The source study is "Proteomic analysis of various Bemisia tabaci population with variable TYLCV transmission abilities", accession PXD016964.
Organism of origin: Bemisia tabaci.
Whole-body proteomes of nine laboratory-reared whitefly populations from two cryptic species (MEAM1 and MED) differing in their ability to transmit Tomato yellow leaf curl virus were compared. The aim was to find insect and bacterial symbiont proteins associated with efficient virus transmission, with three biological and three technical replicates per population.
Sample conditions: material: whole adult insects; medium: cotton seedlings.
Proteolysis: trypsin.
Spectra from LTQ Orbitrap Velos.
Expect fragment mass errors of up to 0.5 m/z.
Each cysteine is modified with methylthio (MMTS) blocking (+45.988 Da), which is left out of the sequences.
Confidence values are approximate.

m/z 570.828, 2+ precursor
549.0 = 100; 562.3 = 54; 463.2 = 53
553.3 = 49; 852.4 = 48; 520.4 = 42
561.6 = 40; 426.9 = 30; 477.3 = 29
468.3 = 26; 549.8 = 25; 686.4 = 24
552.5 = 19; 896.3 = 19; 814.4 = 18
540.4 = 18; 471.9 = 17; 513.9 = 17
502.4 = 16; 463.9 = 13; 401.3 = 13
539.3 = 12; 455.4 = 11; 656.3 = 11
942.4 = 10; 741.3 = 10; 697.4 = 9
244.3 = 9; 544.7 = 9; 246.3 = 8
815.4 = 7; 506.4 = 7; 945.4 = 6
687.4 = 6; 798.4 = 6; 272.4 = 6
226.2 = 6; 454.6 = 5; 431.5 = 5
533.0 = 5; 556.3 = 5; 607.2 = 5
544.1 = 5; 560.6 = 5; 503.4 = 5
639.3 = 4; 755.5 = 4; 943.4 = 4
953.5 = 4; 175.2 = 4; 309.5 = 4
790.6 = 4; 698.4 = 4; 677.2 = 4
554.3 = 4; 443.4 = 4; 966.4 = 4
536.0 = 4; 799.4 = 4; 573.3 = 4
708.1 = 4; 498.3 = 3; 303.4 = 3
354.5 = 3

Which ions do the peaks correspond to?
| m/z | ion |
|---|---|
| 175.2 | y(1) +R |
| 502.4 | y(4) +AQK |
| 573.3 | y(5) +A |
| 686.4 | y(6) +I |
| 814.4 | y(7) +Q |
| 942.4 | y(8) +Q |
| 471.9 | y(8)++ |
| 520.4 | y(9)++ +P |
| 455.4 | b(4) |
| 639.3 | b(6) +IA |
| 966.4 | b(9) +AQK |
| 556.3 | y(5)-NH3 |
| 561.6 | p-H2O++ |
| 503.4 | y(4) isotope |
| 687.4 | y(6) isotope |
| 815.4 | y(7) isotope |
| 943.4 | y(8) isotope |

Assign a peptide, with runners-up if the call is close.
1) TPQQIAAQKR - 99%